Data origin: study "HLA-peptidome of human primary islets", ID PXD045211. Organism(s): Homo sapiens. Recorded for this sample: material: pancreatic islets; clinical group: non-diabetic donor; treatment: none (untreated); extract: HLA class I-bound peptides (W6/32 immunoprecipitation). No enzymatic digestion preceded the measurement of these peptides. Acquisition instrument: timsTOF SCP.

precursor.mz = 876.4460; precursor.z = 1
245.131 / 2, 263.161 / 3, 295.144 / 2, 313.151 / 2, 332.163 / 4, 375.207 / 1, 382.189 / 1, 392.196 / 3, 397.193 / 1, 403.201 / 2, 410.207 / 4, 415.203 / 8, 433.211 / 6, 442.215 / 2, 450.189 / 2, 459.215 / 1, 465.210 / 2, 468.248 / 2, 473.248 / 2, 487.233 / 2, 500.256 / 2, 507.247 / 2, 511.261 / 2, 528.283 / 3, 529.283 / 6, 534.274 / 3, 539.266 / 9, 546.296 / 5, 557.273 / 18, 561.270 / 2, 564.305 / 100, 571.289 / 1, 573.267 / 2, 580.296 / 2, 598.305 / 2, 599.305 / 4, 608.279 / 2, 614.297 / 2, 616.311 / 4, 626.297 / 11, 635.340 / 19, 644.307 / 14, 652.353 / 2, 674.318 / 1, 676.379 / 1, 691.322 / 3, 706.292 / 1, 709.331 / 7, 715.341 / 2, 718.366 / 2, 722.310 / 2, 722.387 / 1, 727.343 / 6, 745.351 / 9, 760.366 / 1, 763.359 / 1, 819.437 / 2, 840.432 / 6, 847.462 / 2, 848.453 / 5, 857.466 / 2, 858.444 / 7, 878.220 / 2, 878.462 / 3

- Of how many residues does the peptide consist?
  The peptide is 9 residues long.

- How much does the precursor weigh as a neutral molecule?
  Neutral mass = 1 × (m/z − 1.00728) = 875.439 Da.

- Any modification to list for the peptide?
  No, none.

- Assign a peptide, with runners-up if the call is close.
  1) GPSAPFSTL (prob. 0.99)

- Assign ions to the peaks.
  {"245.131": "int PF", "295.144": "b4-H2O", "313.151": "b4", "332.163": "int PFS", "392.196": "b5-H2O", "403.201": "int SAPF", "410.207": "b5", "433.211": "int PFST", "500.256": "int PSAPF", "529.283": "a6", "539.266": "b6-H2O", "546.296": "y5-H2O", "557.273": "b6", "564.305": "y5", "616.311": "a7", "626.297": "b7-H2O", "635.340": "y6", "644.307": "b7", "722.387": "y7", "727.343": "b8-H2O", "745.351": "b8", "819.437": "y8", "858.444": "precursor-H2O"}

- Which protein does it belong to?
  Lysine-specific demethylase 5C (KDM5C, P41229), residues 1535 to 1543.